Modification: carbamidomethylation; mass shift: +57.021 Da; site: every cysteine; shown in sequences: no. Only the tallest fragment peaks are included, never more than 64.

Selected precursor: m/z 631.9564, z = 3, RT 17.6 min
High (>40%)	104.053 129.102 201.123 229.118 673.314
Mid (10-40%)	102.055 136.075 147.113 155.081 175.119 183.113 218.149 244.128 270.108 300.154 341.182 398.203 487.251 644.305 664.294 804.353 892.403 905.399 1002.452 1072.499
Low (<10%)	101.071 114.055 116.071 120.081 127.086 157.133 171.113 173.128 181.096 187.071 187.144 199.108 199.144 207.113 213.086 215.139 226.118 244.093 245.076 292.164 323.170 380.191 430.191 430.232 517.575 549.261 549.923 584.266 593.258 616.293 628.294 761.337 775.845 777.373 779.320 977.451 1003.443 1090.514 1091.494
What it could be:
#1 LDAYKADDPTMGEGPDKA, 0.99
Modified residues: none
Precursor error: +0.6 ppm
Bond coverage: 11 of 17
Protein match: Syntaxin-binding protein 1 (STXBP1, P61764)
Position in protein: 209-226
Order taken from the database: L1-D2, Y4-D7, P15-D16, K17-A18
Identified fragments:
102.055 → immonium E
104.053 → immonium M
127.086 → internal GP-CO
136.075 → immonium Y
155.081 → internal GP
171.113 → internal PT-CO
181.096 → internal PT-H2O
187.071 → internal DA
199.108 → internal PT
201.123 → a2+
213.086 → internal DP
218.149 → y2+
229.118 → b2+
244.093 → internal GEG
244.128 → y5++
270.108 → internal GPD
292.164 → internal YK
300.154 → b3+
323.170 → b6-NH3++
341.182 → internal PDK
380.191 → b7-H2O++
398.203 → internal GPDK
430.191 → internal KADD
430.232 → y4+
487.251 → y5+
616.293 → y6+
673.314 → y7+
777.373 → b7+
804.353 → y8+
892.403 → b8+
905.399 → y9+
1002.452 → y10+
1072.499 → b10-H2O+
1090.514 → b10+

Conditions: The sample derives from Homo sapiens. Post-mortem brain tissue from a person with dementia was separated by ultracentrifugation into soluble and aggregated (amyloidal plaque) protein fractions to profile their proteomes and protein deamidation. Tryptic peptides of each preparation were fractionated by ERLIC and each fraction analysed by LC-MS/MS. Brain homogenized in SDS buffer, ultracentrifuged; pellet solubilized in formic acid; reduced, alkylated, trypsin digested; ERLIC (amine column) fractionation into ~26 fractions; nano C18 LC on Q Exactive, data-dependent HCD top10. Sample details: run type: fraction series; material: post-mortem brain tissue; clinical group: dementia; fraction: ERLIC fraction 14. Ions fragmented via HCD.